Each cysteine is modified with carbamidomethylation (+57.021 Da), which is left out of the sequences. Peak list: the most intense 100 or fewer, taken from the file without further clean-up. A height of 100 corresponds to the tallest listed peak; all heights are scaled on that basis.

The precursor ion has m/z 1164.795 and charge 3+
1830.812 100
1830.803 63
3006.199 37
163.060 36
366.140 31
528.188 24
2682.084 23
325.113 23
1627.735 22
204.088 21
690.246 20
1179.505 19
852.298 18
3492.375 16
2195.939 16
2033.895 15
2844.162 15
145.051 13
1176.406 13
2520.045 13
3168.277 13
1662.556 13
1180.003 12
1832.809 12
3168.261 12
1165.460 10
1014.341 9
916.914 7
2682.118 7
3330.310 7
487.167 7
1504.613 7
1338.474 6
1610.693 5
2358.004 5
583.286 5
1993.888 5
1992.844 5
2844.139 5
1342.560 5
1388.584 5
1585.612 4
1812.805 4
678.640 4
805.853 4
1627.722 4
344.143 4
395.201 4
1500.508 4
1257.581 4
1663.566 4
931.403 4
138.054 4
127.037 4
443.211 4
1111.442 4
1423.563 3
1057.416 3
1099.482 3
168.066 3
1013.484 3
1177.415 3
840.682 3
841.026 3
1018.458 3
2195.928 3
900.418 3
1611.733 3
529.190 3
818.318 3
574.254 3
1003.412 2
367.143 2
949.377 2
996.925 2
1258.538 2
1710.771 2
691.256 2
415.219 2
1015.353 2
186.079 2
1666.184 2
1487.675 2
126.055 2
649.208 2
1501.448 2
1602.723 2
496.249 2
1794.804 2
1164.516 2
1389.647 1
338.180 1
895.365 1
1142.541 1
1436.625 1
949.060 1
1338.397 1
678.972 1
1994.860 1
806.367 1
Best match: DIDVMDELN[+1864.6342]STGYR
Probability correct: 90%
Close rivals: none
Mods: an N-glycan of composition HexNAc2Hex9 on N9
Chemical formula: C137H222N20O82S
Monoisotopic mass: 3491.3537 Da
Order not shown by the fragments: D1-D3, D6-E7, Y13-R14
Explained peaks: 138.054 -> ox HexNAc fragment | 168.066 -> ox HexNAc-2H2O | 204.088 -> ox HexNAc | 338.180 -> y2 | 344.143 -> b3 | 366.140 -> ox HexHexNAc | 367.143 -> ox HexHexNAc isotope | 395.201 -> y3 | 415.219 -> a4 | 443.211 -> b4 | 496.249 -> y4 | 528.188 -> ox Hex2HexNAc | 529.190 -> ox Hex2HexNAc isotope | 574.254 -> b5 | 583.286 -> y5 | 818.318 -> b7 | 840.682 -> Y5³⁺ | 931.403 -> b8 | 1627.722 -> Y0 | 1830.803 -> Y1 | 2195.939 -> Y3 | 2520.045 -> Y5

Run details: The sample was sourced from Arabidopsis thaliana. Phosphopeptide-enriched protein digests from Arabidopsis plants analysed by LC-MS/MS on a TripleTOF 5600. Peptides were generated by digestion with trypsin. Mass spectrometer: TripleTOF 5600.